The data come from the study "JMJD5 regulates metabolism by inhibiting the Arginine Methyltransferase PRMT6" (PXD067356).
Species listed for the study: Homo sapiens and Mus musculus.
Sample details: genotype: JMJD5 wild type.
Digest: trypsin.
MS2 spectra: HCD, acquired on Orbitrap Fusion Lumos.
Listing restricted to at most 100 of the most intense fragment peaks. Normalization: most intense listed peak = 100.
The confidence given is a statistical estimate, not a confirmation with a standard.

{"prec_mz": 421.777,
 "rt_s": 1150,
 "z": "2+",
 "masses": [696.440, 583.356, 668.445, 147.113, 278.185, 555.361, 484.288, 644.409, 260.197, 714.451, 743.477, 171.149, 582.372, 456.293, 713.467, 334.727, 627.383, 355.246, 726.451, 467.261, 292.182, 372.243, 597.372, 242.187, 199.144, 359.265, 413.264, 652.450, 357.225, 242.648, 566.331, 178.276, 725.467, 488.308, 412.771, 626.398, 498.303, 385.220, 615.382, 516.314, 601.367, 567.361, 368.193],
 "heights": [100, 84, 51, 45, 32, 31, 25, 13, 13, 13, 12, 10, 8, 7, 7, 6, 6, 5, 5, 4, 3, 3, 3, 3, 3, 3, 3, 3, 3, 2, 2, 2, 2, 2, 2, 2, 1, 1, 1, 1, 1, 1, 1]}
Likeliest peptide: VVREVLK [99%]
Mods: none
Molecular formula: C38H71N11O10
Monoisotopic mass: 841.5385 Da
Share of listed intensity explained: 84%
Bonds covered: 6 of 6
Peak annotations: {"147.11": "y1", "260.20": "y2", "359.27": "y3", "488.31": "y4", "644.41": "y5", "743.48": "y6", "372.24": "y6++", "199.14": "b2", "355.25": "b3", "484.29": "b4", "242.65": "b4++", "583.36": "b5", "292.18": "b5++", "696.44": "b6", "242.19": "y2-H2O", "626.40": "y5-H2O", "627.38": "y5-NH3", "725.47": "y6-H2O", "726.45": "y6-NH3", "467.26": "b4-NH3", "566.33": "b5-NH3", "171.15": "a2", "456.29": "a4", "555.36": "a5", "668.45": "a6", "412.77": "precursor-H2O++", "413.26": "precursor-NH3++", "385.22": "int. VRE", "498.30": "int. REVL"}